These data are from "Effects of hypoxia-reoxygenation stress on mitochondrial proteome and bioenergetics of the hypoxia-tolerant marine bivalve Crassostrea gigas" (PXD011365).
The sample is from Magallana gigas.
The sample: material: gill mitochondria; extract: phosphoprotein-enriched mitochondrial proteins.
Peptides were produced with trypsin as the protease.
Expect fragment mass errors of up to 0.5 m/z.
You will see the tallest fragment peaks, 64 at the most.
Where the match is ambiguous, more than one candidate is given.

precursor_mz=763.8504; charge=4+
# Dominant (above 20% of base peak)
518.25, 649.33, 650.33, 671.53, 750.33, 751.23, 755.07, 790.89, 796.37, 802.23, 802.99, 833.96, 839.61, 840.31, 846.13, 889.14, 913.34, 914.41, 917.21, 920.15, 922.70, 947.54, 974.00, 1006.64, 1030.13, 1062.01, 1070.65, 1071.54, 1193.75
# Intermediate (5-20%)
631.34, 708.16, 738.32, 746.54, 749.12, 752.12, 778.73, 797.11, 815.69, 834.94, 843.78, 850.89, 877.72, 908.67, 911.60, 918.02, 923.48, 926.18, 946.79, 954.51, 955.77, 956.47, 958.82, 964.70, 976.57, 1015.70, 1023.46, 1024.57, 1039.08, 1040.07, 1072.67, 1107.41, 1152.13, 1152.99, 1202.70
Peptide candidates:
- YNQEIQEAMIFENHYTQYTMETLR 0.99
Calculated monoisotopic mass: 3051.3743 Da
Precursor mass error: -0.6 ppm
Intensity explained: 28%
Organism: Magallana gigas
Precursor neutral mass: 3051.372 Da
Stretches of unproven order: Y1-E4, I5-A8, F11-E12, N13-T16, E21-R24
Matched peaks:
m/z 518.25: y4
m/z 649.33: y5
m/z 750.33: y6
m/z 913.34: y7
m/z 778.73: y12²⁺
m/z 917.21: y14²⁺
m/z 1039.08: y16²⁺
m/z 840.31: y20³⁺
m/z 976.57: b8
m/z 1107.41: b9
m/z 749.12: b12²⁺
m/z 1006.64: b16²⁺
m/z 1070.65: b17²⁺
m/z 1152.13: b18²⁺
m/z 1023.46: y8-H2O